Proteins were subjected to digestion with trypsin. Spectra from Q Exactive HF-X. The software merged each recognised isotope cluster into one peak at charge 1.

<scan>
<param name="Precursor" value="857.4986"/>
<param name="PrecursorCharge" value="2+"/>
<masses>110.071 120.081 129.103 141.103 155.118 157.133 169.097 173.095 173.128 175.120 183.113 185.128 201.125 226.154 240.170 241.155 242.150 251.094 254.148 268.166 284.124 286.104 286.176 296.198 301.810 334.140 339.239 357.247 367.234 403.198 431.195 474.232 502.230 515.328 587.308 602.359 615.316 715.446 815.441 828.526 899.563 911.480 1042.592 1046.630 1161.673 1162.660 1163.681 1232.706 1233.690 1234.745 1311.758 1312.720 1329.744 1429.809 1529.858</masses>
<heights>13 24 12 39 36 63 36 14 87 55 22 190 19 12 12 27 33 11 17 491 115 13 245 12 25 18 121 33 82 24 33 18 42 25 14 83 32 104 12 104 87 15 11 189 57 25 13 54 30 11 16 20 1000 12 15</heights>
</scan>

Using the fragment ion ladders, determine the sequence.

From precursor m/z 857.4986 and charge 2+, the neutral mass comes to 1712.983 Da.

y series, reading in from the C-terminus, initial value water plus a proton (19.018):
y1 175.120: +156.102 = R
y? 515.328: +340.208 = an open gap
y? 602.359: +87.031 = S
y? 715.446: +113.087 = L/I
y? 828.526: +113.080 = L/I
y? 899.563: +71.037 = A
y? 1046.630: +147.067 = F
y? 1161.673: +115.043 = D
y? 1232.706: +71.033 = A
y? 1329.744: +97.038 = P
y? 1529.858: +200.114 = a gap (could be L/I + S, or T + V, in either order)
Beyond the last y ion, up to the whole peptide (MH+): 184.13 = a gap (could be A + L/I, in either order)

b ions: N-terminus first, starting mass one proton (1.007):
b2 185.128: +184.121 = a gap (could be A + L/I, in either order)
b3 286.176: +101.048 = T
b? 815.441: +529.265 = an open gap

Across the two ladders, b 286.176 to the complement of y 1329.744: 99.08 = V

Combined: (184.121 Da)TVPADFALLS(340.208 Da)R. These steps give only the mass of each gap. Mass does not tell L from I, so L stands for either.

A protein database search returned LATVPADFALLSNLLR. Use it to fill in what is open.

Gap 184.121 -> LA (184.121)
Gap 340.208 -> NLL (340.211)
Peptide mass: 1712.983 Da (calculated).

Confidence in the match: 99%
Identified fragments: y12 at 1329.74, b3-H2O at 268.17, b3 at 286.18, b2 at 185.13, y9 at 1046.63, internal PAD at 284.12, y7 at 828.53, y6 at 715.45, internal TV-CO at 173.13, y8 at 899.56, y5 at 602.36, b4-H2O at 367.23, a2 at 157.13, y10 at 1161.67, y1 at 175.12, y11 at 1232.71, internal PADFA at 502.23, internal PA-CO at 141.10, internal PA at 169.10, internal PADF at 431.20, internal PADFAL at 615.32, y4 at 515.33, imm(F) at 120.08, internal TV-H2O at 183.11, y12-NH3 at 1312.72, internal TV at 201.13, internal ADF at 334.14, y12-H2O at 1311.76, y14 at 1529.86, b8 at 815.44